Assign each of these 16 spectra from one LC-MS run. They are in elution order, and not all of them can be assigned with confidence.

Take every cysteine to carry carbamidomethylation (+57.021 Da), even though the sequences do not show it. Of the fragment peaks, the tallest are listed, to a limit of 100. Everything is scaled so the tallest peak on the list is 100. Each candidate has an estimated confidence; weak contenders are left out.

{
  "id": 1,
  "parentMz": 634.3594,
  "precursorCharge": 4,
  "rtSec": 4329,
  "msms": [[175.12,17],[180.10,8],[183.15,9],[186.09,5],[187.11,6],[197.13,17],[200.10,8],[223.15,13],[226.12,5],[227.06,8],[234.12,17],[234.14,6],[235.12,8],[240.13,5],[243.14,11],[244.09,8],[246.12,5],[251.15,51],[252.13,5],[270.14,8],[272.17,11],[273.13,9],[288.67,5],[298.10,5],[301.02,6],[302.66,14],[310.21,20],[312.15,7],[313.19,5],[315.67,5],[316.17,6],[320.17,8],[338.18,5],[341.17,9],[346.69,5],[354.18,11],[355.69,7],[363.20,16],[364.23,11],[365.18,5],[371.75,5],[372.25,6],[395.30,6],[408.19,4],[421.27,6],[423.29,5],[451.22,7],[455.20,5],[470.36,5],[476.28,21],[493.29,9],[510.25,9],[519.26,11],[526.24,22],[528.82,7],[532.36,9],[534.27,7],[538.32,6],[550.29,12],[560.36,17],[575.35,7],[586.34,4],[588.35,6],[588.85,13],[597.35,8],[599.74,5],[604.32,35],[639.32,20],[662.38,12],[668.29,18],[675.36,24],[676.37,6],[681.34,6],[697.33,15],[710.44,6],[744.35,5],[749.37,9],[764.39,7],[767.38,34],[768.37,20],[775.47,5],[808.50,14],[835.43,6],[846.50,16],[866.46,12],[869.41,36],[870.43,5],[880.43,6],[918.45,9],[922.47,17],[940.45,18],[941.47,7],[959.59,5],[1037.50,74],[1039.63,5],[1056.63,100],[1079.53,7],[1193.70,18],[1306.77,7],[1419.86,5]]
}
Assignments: 175.12 (y1) | 363.20 (y3) | 476.28 (y4) | 575.35 (y5) | 662.38 (y6) | 775.47 (y7) | 846.50 (y8) | 959.59 (y9) | 1056.63 (y10) | 528.82 (y10²⁺) | 1193.70 (y11) | 597.35 (y11²⁺) | 1306.77 (y12) | 1419.86 (y13) | 710.44 (y13²⁺) | 808.50 (y15²⁺) | 251.15 (b2) | 604.32 (b6) | 302.66 (b6²⁺) | 675.36 (b7) | 338.18 (b7²⁺) | 918.45 (b9) | 1039.63 (y10-NH3) | 588.35 (y11-H2O²⁺) | 588.85 (y11-NH3²⁺) | 223.15 (a2) | 226.12 (int(PAG)) | 310.21 (int(PVL)) | 312.15 (int(DPV)) | 354.18 (int(PAGQ)) | 364.23 (int(LLH)) | 423.29 (int(PVLL)) | 560.36 (int(PVLLH))
Putative IDs:
  LHPAGQAQDPVLLHPIALSVITSR via the M+1 peak, secure
Precursor neutral mass: 2533.408 Da (M+1 peak)

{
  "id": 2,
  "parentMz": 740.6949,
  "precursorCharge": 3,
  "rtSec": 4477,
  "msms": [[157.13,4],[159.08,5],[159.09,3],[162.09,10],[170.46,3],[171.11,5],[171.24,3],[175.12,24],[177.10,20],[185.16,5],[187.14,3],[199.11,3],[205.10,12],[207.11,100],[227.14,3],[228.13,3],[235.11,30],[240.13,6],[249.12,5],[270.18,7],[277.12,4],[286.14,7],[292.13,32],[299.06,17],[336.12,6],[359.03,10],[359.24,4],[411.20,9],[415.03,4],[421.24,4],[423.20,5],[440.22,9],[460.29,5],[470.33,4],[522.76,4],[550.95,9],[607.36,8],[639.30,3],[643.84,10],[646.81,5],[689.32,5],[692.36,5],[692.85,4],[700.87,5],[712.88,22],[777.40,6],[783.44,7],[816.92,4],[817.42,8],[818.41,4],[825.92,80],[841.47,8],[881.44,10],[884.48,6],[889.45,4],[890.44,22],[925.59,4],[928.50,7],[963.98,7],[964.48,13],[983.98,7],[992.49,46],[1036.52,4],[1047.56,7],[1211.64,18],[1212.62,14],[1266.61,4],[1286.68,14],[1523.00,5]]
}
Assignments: 175.12 (y1) | 359.24 (y3) | 460.29 (y4) | 607.36 (y5) | 841.47 (y7) | 421.24 (y7²⁺) | 928.50 (y8) | 1211.64 (y10) | 712.88 (y12²⁺) | 777.40 (y13²⁺) | 825.92 (y14²⁺) | 890.44 (y15²⁺) | 963.98 (y16²⁺) | 992.49 (y17²⁺) | 235.11 (b2) | 292.13 (b3) | 689.32 (b12²⁺) | 816.92 (y14-H2O²⁺) | 817.42 (y14-NH3²⁺) | 881.44 (y15-H2O²⁺) | 983.98 (y17-NH3²⁺) | 207.11 (a2) | 177.10 (int(FG-CO)) | 205.10 (int(FG)) | 249.12 (int(FT)) | 277.12 (int(FE)) | 440.22 (int(PEGR)) | 159.09 (Imm-W) | 964.48 (y16²⁺ iso1)
Putative IDs:
  SFGFEPEGRPWSPHFTLAR via the M+2 peak, secure
Precursor neutral mass: 2219.063 Da (M+2 peak)

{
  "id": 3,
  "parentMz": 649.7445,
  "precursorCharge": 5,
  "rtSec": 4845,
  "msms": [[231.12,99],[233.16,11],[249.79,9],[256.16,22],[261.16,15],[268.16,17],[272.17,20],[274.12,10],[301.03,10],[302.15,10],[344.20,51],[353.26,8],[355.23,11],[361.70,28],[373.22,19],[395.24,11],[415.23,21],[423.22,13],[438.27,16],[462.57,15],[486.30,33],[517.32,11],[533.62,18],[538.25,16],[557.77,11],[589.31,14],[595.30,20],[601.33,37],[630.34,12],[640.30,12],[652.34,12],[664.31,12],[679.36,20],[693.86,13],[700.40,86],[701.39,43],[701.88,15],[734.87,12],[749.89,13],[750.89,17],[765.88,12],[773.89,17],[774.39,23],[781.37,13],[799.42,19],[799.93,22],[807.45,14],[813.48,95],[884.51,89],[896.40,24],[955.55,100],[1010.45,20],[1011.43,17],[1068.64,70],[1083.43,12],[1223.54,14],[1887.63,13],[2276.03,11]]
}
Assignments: 423.22 (y3) | 538.25 (y4) | 781.37 (y6) | 896.40 (y7) | 1010.45 (y8) | 1223.54 (y10) | 773.89 (y13²⁺) | 799.42 (b16²⁺) | 630.34 (b13-NH3²⁺) | 774.39 (y13²⁺ iso1) | 799.93 (b16²⁺ iso1)
Putative IDs:
  VPVAIFGHIGNGNAHIVPLLNVNDDKDFEK via the M+2 peak, probable
Precursor neutral mass: 3243.686 Da (M+2 peak)

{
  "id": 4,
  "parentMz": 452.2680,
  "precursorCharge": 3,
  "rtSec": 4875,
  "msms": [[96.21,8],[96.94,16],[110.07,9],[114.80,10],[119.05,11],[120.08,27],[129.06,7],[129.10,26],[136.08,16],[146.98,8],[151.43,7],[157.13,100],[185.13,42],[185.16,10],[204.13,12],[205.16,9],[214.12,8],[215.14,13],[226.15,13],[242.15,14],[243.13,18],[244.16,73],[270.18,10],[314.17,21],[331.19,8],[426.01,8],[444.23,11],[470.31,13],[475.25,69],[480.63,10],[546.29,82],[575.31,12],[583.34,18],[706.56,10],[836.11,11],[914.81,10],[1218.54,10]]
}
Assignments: 244.16 (y2) | 331.19 (y3) | 475.25 (y5) | 546.29 (y6) | 185.13 (b2) | 314.17 (b3) | 583.34 (b6) | 129.10 (y1-H2O) | 226.15 (y2-H2O) | 157.13 (a2) | 129.06 (int(AG)) | 215.14 (int(LE-CO)) | 242.15 (int(LAG)) | 243.13 (int(LE)) | 270.18 (int(LVG))
Putative IDs:
  ALELVGLLAGSSPK, secure
Precursor neutral mass: 1353.782 Da

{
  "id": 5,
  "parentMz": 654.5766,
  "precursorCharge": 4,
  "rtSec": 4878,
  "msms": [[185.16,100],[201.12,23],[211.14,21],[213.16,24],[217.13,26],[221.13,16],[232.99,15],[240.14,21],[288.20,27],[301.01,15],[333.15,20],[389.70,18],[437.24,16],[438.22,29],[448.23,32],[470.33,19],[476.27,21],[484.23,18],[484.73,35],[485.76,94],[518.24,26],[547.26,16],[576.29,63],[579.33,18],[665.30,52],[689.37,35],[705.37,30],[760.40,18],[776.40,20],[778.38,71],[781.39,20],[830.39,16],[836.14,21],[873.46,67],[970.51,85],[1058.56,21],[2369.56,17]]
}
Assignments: 288.20 (y2) | 476.27 (y4) | 705.37 (y7) | 776.40 (y8) | 873.46 (y9) | 437.24 (y9²⁺) | 970.51 (y10) | 485.76 (y10²⁺) | 1058.56 (y20²⁺) | 760.40 (y21³⁺) | 240.14 (int(PAA)) | 518.24 (int(PGPEH)) | 665.30 (int(PGPEHF))
Putative IDs:
  MSDYRVLPGPEHFLPPAAASMGIR via the M+3 peak, probable
Precursor neutral mass: 2614.277 Da (M+3 peak)

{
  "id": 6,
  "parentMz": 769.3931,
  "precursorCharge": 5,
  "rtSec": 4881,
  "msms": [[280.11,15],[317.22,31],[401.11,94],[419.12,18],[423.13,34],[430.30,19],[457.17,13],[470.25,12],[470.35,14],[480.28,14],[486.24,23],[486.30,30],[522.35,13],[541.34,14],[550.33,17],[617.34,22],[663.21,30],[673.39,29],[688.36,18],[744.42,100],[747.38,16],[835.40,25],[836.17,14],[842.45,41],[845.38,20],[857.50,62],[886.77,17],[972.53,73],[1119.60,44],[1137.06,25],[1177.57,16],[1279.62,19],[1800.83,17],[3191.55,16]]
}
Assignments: 480.28 (y4) | 617.34 (y5) | 842.45 (y7) | 470.25 (y8²⁺) | 550.33 (b5) | 1137.06 (b20²⁺)
Putative IDs:
  LLSHVSIDGWTELGERNEVHPFASIGGPPQHLGYK via the M+2 peak, uncertain
Precursor neutral mass: 3841.929 Da (M+2 peak)

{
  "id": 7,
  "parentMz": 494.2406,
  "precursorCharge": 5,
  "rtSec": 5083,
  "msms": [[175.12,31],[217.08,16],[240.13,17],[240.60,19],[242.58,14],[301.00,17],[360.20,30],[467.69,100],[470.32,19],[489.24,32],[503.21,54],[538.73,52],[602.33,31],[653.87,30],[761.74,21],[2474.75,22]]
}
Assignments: 175.12 (y1) | 360.20 (y3) | 489.24 (y4) | 602.33 (y5) | 467.69 (b8²⁺) | 503.21 (b9²⁺) | 538.73 (b10²⁺) | 217.08 (int(DT))
Putative IDs:
  RHDHGDTDAAIDTLQAFLEQGR via the M+1 peak, probable
Precursor neutral mass: 2466.167 Da (M+1 peak)

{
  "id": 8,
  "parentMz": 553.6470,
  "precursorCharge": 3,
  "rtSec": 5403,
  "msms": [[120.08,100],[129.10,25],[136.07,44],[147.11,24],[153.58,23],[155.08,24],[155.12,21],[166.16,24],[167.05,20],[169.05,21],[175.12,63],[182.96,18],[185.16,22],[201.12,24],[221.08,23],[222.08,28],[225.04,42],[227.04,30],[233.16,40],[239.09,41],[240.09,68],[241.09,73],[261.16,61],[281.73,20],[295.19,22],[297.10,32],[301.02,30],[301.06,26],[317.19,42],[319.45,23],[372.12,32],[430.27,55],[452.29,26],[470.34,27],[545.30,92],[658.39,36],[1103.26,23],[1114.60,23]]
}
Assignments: 175.12 (y1) | 317.19 (y3) | 430.27 (y4) | 545.30 (y5) | 658.39 (y6) | 261.16 (b2) | 233.16 (a2) | 120.08 (Imm-F)
Putative IDs:
  LFLGIPGGSSALDIAAR via the M+1 peak, probable
Precursor neutral mass: 1657.919 Da (M+1 peak)

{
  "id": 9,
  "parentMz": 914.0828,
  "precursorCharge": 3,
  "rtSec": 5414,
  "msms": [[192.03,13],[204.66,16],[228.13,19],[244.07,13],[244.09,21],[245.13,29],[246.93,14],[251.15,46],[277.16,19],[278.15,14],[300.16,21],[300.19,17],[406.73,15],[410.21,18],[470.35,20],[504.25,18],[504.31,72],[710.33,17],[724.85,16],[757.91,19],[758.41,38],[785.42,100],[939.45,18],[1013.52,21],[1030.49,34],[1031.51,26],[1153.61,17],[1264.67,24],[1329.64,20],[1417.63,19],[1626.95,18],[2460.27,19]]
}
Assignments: 245.13 (y3²⁺) | 1030.49 (y8) | 228.13 (b2) | 504.25 (b4)
Putative IDs:
  LNEFLACANNYDGGVAPTEVDQWR via the M+1 peak, uncertain
Precursor neutral mass: 2739.227 Da (M+1 peak)

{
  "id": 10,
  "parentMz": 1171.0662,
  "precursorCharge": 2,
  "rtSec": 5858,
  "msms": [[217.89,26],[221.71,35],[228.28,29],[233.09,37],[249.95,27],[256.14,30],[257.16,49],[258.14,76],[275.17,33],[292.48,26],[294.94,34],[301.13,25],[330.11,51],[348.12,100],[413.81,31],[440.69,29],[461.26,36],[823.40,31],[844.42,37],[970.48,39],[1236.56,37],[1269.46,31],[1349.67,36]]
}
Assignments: 275.17 (y2) | 461.26 (y3) | 823.40 (y6) | 970.48 (y7) | 1236.56 (y9) | 1349.67 (y10) | 233.09 (b2) | 348.12 (b3) | 257.16 (y2-H2O) | 258.14 (y2-NH3) | 330.11 (b3-H2O)
Putative IDs:
  MTDLSTLTQLHEFAQYWQK via the M+1 peak, probable
Precursor neutral mass: 2340.118 Da (M+1 peak)

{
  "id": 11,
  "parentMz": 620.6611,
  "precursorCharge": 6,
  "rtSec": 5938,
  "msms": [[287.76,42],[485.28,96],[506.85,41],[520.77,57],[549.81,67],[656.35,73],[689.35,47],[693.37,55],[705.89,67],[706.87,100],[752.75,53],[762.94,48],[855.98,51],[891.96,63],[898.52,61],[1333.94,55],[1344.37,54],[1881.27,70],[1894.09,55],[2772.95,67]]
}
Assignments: 898.52 (y9) | 485.28 (y10²⁺) | 549.81 (y11²⁺) | 656.35 (y14²⁺) | 705.89 (y15²⁺) | 706.87 (b13²⁺) | 891.96 (b16²⁺)
Putative IDs:
  IVNAIAAHHEQVEPICPESVLVAAAEALSAARPGAR via the M+1 peak, uncertain
Precursor neutral mass: 3717.923 Da (M+1 peak)

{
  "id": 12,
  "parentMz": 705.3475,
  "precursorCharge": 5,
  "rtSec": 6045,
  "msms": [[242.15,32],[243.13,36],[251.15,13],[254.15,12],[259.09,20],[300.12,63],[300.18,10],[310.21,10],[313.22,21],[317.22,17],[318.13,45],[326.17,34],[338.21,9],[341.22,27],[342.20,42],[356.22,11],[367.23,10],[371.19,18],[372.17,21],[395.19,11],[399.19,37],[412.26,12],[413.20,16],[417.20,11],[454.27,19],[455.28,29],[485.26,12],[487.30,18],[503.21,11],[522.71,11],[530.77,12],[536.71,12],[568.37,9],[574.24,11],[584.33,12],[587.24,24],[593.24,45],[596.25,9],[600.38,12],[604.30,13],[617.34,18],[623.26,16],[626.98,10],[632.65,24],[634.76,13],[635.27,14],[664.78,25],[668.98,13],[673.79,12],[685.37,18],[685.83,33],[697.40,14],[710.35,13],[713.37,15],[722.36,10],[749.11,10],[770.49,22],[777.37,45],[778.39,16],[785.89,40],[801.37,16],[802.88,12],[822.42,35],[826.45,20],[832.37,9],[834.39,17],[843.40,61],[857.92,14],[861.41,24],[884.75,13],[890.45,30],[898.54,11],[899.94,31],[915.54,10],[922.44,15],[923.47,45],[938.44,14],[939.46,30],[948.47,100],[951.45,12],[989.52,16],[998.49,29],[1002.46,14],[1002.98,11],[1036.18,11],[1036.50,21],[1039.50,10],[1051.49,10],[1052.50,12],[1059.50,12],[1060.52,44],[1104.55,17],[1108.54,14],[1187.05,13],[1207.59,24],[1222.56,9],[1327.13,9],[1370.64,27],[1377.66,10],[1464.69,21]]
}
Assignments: 317.22 (y3) | 454.27 (y4) | 617.34 (y5) | 777.37 (y6) | 890.45 (y7) | 989.52 (y8) | 1104.55 (y9) | 1377.66 (y11) | 1464.69 (y12) | 801.37 (y13²⁺) | 857.92 (y14²⁺) | 922.44 (y15²⁺) | 1039.50 (y17²⁺) | 1187.05 (y20²⁺) | 1222.56 (y21²⁺) | 884.75 (y23³⁺) | 318.13 (b3) | 417.20 (b4) | 300.12 (b3-H2O) | 399.19 (b4-H2O) | 242.15 (int(LGA)) | 341.22 (int(VLGA))
Putative IDs:
  SETVLGAVIAHASAHFSEIHSCLDVLCYHLGK via the M+1 peak, secure
Precursor neutral mass: 3521.701 Da (M+1 peak)

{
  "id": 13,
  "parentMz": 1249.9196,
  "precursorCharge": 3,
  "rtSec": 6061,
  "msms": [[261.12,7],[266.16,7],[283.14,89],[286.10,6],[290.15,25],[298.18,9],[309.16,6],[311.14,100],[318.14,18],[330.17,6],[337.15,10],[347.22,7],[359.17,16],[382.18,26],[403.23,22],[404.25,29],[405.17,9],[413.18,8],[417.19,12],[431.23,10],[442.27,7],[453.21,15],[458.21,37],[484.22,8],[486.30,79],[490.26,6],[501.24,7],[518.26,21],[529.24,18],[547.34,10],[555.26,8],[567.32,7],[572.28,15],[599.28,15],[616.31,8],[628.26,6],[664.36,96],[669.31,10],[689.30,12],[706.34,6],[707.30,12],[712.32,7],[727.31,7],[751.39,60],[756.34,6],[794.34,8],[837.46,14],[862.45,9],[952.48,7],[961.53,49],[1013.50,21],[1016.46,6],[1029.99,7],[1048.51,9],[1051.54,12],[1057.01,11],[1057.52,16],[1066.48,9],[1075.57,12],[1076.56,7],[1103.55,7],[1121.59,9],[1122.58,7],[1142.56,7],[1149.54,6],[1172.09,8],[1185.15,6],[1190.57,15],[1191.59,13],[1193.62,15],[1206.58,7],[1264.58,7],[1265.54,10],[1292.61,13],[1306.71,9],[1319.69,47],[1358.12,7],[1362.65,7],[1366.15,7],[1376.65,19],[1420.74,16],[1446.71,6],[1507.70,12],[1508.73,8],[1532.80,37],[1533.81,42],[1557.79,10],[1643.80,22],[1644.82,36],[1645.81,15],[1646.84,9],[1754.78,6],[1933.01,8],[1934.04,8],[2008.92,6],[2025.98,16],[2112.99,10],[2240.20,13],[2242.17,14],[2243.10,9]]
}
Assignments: 347.22 (y3) | 404.25 (y4) | 567.32 (y5) | 664.36 (y6) | 751.39 (y7) | 961.53 (y9) | 1075.57 (y10) | 1319.69 (y12) | 1420.74 (y13) | 1557.79 (y14) | 2025.98 (y18) | 1013.50 (y18²⁺) | 1057.01 (y19²⁺) | 1206.58 (y22²⁺) | 1292.61 (y24²⁺) | 1366.15 (y25²⁺) | 311.14 (b2) | 458.21 (b3) | 529.24 (b4) | 1016.46 (b9) | 1048.51 (y19-NH3²⁺) | 669.31 (b6-H2O) | 756.34 (b7-H2O) | 283.14 (a2) | 501.24 (a4) | 261.12 (int(PY)) | 290.15 (int(FAA)) | 298.18 (int(PIS)) | 318.14 (int(PYG)) | 330.17 (int(SEL)) | 359.17 (int(PFN)) | 382.18 (int(YFA)) | 405.17 (int(SPYG)) | 417.19 (int(SSEL)) | 431.23 (int(PYGI)) | 453.21 (int(YFAA)) | 518.26 (int(PYGIS)) | 707.30 (int(PQNEHT))
Putative IDs:
  FYFAASSELFGDAVESPQNEHTPFNPISPYGISK via the M+1 peak, secure
Precursor neutral mass: 3746.737 Da (M+1 peak)

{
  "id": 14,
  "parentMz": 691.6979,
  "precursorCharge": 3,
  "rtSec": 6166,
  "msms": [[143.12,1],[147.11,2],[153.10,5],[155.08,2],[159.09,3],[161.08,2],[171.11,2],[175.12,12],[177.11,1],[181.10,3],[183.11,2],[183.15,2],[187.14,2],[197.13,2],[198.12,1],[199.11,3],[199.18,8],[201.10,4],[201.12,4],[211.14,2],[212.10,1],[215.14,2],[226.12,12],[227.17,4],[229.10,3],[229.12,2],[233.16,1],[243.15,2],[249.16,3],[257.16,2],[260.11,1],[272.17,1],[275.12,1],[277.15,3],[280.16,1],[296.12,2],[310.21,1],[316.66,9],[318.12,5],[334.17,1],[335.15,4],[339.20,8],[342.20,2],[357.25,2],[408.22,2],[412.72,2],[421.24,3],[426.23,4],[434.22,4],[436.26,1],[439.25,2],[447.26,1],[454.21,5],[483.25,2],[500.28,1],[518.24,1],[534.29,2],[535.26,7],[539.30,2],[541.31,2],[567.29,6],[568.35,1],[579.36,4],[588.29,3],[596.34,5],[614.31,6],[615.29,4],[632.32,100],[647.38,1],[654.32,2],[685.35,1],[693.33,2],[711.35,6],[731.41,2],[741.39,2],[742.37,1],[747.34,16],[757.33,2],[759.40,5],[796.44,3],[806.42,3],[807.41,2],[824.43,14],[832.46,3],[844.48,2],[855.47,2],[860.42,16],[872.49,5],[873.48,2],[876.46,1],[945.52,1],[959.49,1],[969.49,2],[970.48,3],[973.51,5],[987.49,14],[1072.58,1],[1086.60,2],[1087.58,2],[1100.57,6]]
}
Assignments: 175.12 (y1) | 335.15 (y2) | 434.22 (y3) | 535.26 (y4) | 632.32 (y5) | 316.66 (y5²⁺) | 747.34 (y6) | 860.42 (y7) | 973.51 (y8) | 229.10 (b2) | 454.21 (b4) | 567.29 (b5) | 654.32 (b6) | 711.35 (b7) | 824.43 (b8) | 987.49 (b9) | 1100.57 (b10) | 318.12 (y2-NH3) | 518.24 (y4-NH3) | 614.31 (y5-H2O) | 615.29 (y5-NH3) | 693.33 (b7-H2O) | 806.42 (b8-H2O) | 807.41 (b8-NH3) | 969.49 (b9-H2O) | 201.10 (a2) | 796.44 (a8) | 959.49 (a9) | 1072.58 (a10) | 143.12 (int(GL-CO)) | 171.11 (int(GL)) | 181.10 (int(PT-H2O)) | 183.11 (int(LS-H2O)) | 198.12 (int(PQ-CO)) | 199.11 (int(PT)) | 199.18 (int(LI-CO)) | 201.12 (int(LS)) | 226.12 (int(PQ)) | 227.17 (int(LI)) | 229.12 (int(LD)) | 249.16 (int(LY-CO)) | 260.11 (int(VC)) | 277.15 (int(LY)) | 334.17 (int(GLY)) | 339.20 (int(PQL)) | 342.20 (int(ILD)) | 426.23 (int(PQLS)) | 439.25 (int(ILDP)) | 483.25 (int(PQLSG)) | 596.34 (int(PQLSGL))
Putative IDs:
  PMPQLSGLYLILDPTVCR, secure
Precursor neutral mass: 2072.072 Da

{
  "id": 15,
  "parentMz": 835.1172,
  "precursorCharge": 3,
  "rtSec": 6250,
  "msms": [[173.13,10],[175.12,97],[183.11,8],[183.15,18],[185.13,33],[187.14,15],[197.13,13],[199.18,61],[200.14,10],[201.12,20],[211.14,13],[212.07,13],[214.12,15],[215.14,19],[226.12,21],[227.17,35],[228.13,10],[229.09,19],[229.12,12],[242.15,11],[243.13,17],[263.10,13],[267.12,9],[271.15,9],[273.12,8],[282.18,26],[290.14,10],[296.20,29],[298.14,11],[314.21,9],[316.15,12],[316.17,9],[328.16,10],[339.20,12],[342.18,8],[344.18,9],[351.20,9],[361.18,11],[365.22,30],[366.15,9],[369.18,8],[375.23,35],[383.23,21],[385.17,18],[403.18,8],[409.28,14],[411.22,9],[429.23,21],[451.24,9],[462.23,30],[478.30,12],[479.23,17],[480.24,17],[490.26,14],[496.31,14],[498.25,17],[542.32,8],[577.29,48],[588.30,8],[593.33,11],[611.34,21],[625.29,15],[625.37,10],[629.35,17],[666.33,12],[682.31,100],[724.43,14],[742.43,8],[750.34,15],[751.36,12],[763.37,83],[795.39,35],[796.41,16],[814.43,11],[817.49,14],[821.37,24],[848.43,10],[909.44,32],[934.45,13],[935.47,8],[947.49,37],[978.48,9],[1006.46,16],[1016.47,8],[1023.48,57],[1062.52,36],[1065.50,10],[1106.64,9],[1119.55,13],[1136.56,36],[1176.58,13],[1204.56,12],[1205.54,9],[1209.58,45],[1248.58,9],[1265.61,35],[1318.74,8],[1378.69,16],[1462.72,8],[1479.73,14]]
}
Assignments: 175.12 (y1) | 290.14 (y2) | 361.18 (y3) | 462.23 (y4) | 625.29 (y5) | 682.31 (y6) | 795.39 (y7) | 909.44 (y8) | 1023.48 (y9) | 1136.56 (y10) | 1265.61 (y11) | 1378.69 (y12) | 1479.73 (y13) | 227.17 (b2) | 314.21 (b3) | 429.23 (b4) | 542.32 (b5) | 629.35 (b6) | 742.43 (b7) | 273.12 (y2-NH3) | 1006.46 (y9-NH3) | 1119.55 (y10-NH3) | 1248.58 (y11-NH3) | 1462.72 (y13-NH3) | 296.20 (b3-H2O) | 411.22 (b4-H2O) | 611.34 (b6-H2O) | 724.43 (b7-H2O) | 1106.64 (b11-H2O) | 199.18 (a2) | 173.13 (int(LS-CO)) | 183.11 (int(LS-H2O)) | 183.15 (int(LP-CO)) | 185.13 (int(AL)) | 187.14 (int(LT-CO)) | 197.13 (int(LT-H2O)) | 200.14 (int(IN-CO)) | 201.12 (int(LS)) | 211.14 (int(LP)) | 215.14 (int(LT)) | 228.13 (int(IN)) | 229.09 (int(NN)) | 229.12 (int(DL)) | 243.13 (int(LE)) | 282.18 (int(LPA)) | 298.14 (int(LSD-H2O)) | 316.15 (int(LSD)) | 342.18 (int(INN)) | 383.23 (int(PALT)) | 403.18 (int(SDLS)) | 496.31 (int(PALTL))
Putative IDs:
  LLSDLSLPALTLEINNLGYTADR via the M+1 peak, secure
Precursor neutral mass: 2502.330 Da (M+1 peak)

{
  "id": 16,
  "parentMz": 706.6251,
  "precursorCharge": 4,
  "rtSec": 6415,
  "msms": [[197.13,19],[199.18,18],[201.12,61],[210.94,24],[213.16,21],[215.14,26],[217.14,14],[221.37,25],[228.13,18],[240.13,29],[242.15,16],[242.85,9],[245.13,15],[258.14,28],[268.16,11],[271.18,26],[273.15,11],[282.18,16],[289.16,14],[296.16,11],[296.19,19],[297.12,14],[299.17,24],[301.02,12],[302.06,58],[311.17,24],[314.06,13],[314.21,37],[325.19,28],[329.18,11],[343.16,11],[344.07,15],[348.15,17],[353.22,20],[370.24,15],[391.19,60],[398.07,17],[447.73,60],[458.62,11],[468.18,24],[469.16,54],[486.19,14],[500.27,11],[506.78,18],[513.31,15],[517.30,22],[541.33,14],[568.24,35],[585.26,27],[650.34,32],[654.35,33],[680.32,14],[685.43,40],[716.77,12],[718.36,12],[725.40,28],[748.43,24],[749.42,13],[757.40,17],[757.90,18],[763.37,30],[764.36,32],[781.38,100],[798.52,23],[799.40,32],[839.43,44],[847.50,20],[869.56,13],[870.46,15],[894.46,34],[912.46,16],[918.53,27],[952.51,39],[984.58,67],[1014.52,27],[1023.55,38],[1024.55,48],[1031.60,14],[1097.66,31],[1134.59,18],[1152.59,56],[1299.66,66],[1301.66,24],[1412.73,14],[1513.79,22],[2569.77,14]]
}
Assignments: 517.30 (y4) | 654.35 (y5) | 725.40 (y6) | 839.43 (y7) | 952.51 (y8) | 1023.55 (y9) | 1152.59 (y10) | 1299.66 (y11) | 650.34 (y11²⁺) | 1412.73 (y12) | 1513.79 (y13) | 757.40 (y13²⁺) | 486.19 (b5) | 585.26 (b6) | 799.40 (b8) | 912.46 (b9) | 370.24 (y3-H2O) | 500.27 (y4-NH3) | 1134.59 (y10-H2O) | 297.12 (b3-NH3) | 468.18 (b5-H2O) | 469.16 (b5-NH3) | 568.24 (b6-NH3) | 680.32 (b7-H2O) | 781.38 (b8-H2O) | 894.46 (b9-H2O) | 228.13 (int(AGV)) | 240.13 (int(GVT-H2O)) | 242.15 (int(VAA)) | 258.14 (int(GVT)) | 296.19 (int(VLT-H2O)) | 299.17 (int(ALN)) | 314.21 (int(VLT)) | 329.18 (int(AGVT)) | 343.16 (int(AGDV)) | 348.15 (int(FEA)) | 757.90 (y13²⁺ iso1) | 1024.55 (y9 iso1)
Putative IDs:
  QNAGDVLTIVAAGVTLFEALNAHEQLK via the M+1 peak, probable
Precursor neutral mass: 2822.471 Da (M+1 peak)

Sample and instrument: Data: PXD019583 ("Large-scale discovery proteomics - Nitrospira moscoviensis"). Organism(s): Nitrospira moscoviensis. Sample details: run type: fraction series; strain: M-1; genome: NZ_CP011801.1; material: cells; medium: NOB mineral salts medium with nitrite; setting: membrane bioreactor, steady state; extract: soluble protein fraction, high pH reversed-phase fractionated; fraction: high pH fraction 8. Proteins were subjected to digestion with trypsin. The mass spectrometer was Q Exactive.